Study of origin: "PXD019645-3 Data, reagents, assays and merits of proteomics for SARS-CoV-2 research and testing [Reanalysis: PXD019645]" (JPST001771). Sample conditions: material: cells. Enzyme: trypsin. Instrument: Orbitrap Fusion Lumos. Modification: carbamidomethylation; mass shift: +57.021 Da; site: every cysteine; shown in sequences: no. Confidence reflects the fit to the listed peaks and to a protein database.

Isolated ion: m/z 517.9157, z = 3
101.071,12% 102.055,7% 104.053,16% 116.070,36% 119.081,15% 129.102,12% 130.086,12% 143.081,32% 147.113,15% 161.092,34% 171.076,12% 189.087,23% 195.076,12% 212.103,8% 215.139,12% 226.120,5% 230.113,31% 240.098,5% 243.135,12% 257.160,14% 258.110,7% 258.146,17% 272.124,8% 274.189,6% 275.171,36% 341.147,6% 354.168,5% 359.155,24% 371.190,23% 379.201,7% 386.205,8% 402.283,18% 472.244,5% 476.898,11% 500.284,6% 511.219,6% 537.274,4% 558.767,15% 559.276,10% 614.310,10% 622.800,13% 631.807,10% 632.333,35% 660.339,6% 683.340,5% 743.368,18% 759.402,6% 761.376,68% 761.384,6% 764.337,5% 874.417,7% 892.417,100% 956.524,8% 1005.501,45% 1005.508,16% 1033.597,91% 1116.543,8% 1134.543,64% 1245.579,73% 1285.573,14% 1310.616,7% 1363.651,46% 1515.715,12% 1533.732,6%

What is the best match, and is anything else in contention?
1) STTQELMEDDRVK [0.99]

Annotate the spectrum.
- imm(Q), 101.07
- imm(E), 102.06
- imm(M), 104.05
- y(1)-H2O, 129.10
- y(1)-NH3, 130.09
- y(1), 147.11
- a(2), 161.09
- b(2)-H2O, 171.08
- b(2), 189.09
- TQ-H2O internal, 212.10
- EL-CO internal, 215.14
- TQ internal, 230.11
- QE-H2O internal, 240.10
- EL internal, 243.14
- QE internal, 258.11
- b(3)-H2O, 272.12
- TQE-H2O internal, 341.15
- TQE internal, 359.16
- QEL internal, 371.19
- y(3), 402.28
- y(4)-NH3, 500.28
- y(9)-H2O(2+), 558.77
- y(10)-H2O(2+), 622.80
- y(10)(2+), 631.81
- y(5), 632.33
- y(6)-H2O, 743.37
- y(6), 761.38
- y(7), 892.42
- y(8), 1005.50
- y(9)-H2O, 1116.54
- y(9), 1134.54
- y(10)-NH3, 1245.58
- y(11), 1363.65